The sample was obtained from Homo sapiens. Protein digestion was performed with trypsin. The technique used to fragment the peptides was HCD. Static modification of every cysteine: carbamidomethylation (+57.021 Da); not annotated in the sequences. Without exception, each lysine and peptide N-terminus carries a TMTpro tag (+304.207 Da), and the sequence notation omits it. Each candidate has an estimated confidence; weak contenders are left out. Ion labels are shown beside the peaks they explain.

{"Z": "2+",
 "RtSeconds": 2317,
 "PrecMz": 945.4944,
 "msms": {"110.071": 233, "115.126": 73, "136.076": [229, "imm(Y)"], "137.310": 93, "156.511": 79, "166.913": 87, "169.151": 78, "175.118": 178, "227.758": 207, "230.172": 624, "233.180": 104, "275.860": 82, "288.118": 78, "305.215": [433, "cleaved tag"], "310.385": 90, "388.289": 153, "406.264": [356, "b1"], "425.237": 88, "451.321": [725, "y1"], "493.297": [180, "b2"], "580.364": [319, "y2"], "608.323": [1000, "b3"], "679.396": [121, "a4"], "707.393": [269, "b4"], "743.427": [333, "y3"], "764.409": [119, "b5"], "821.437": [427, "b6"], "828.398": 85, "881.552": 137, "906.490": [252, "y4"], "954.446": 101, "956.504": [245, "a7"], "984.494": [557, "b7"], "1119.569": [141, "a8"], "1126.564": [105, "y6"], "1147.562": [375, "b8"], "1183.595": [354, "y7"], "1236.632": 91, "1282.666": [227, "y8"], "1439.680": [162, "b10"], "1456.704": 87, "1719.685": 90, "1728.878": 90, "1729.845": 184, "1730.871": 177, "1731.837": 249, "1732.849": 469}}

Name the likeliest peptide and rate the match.
TSDVGGYYYEK (0.99)